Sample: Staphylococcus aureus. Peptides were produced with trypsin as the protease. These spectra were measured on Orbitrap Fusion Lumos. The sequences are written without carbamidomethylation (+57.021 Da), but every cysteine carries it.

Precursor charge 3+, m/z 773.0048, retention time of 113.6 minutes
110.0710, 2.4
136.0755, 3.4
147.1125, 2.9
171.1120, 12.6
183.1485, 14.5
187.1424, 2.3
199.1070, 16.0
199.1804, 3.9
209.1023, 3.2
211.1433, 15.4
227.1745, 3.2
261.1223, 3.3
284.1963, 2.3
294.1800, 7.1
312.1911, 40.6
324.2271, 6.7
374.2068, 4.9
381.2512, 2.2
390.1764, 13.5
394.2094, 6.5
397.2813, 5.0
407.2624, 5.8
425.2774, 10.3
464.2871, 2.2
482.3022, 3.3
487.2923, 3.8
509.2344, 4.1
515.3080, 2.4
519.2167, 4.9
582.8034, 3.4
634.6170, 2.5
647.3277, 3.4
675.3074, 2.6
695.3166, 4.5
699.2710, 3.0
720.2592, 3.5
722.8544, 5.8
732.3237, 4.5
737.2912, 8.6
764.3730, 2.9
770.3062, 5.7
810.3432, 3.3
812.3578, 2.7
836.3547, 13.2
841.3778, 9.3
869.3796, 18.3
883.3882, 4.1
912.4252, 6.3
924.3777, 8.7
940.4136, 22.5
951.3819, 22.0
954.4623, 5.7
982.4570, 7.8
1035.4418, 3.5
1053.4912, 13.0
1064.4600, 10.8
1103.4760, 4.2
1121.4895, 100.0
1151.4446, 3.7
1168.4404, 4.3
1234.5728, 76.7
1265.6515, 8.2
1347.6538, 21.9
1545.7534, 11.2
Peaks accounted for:
  924.3777 y(7)
  394.2094 y(3)
  374.2068 b(3)
  695.3166 y(5)
  1168.4404 y(9)
  509.2344 y(4)
  487.2923 b(4)
  1151.4446 y(9)-NH3
  136.0755 imm(Y)
  810.3432 y(6)
  261.1223 b(2)
  147.1125 y(1)
Sequence: YPIITIEDGM(ox)DENDWDGW(kyn)K
Reliability: uncertain
Neutral mass: 2315.993 Da